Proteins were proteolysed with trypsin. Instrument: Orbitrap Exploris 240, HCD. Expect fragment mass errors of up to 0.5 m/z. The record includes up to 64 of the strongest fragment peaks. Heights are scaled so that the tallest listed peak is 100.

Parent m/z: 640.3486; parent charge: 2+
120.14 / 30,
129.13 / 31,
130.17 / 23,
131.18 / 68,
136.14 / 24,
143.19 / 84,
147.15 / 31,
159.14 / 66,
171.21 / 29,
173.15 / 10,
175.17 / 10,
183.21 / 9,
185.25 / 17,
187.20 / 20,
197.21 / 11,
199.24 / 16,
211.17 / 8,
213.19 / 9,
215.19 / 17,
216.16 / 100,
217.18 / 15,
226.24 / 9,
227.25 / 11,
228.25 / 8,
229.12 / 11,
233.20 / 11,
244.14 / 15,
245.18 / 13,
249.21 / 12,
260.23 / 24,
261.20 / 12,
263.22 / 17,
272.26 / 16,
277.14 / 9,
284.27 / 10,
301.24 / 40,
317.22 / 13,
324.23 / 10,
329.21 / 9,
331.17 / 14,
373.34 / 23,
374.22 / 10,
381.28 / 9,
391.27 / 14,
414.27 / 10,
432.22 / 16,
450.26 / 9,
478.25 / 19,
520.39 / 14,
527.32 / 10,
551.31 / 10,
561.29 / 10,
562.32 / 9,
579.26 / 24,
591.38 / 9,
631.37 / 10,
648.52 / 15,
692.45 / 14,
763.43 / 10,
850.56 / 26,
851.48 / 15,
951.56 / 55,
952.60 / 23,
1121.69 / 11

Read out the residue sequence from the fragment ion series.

The precursor ion at m/z 640.3486 carries charge 2+, so its neutral mass is 1278.683 Da.

y ions read from the C-terminal end; the starting point is water plus a proton (19.018):
y1 147.15: +128.13 = K/Q
y2 260.23: +113.08 = L/I
y3 373.34: +113.11 = L/I
y4 520.39: +147.05 = F
y5 648.52: +128.13 = K/Q
y6 763.43: +114.91 = D
y7 850.56: +87.13 = S
y8 951.56: +101.00 = T
y10 1121.69: +170.13 = maybe A + V, or G + L/I; order not shown
Delta mass, final y ion to intact peptide (MH+): 158.00 = maybe A + S, or G + T; order not shown

b series, read from the N-terminus, starting from a proton (1.007):
b2 159.14: +158.13 = maybe A + S, or G + T; order not shown
b3 216.16: +57.02 = G
b4 329.21: +113.05 = L/I

These singly charged ions give only part of the sequence: (158.13 Da)GLTSD(K/Q)FLL(K/Q). L is written for L/I.

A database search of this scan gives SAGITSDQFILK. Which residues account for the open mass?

SA accounts for the 158.13 gap (calc. 158.069).
The peptide's calculated mass is 1278.682 Da.

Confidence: confident
Labelled peaks:
y1 147.15
y2 260.23
y3 373.34
y4 520.39
y5 648.52
y6 763.43
y7 850.56
y8 951.56
y10 1121.69
b2 159.14
b3 216.16
b4 329.21
y1-H2O 129.13
a2 131.18
a4 301.24
precursor-H2O++ 631.37
imm(F) 120.14
y7 isotope 851.48
y8 isotope 952.60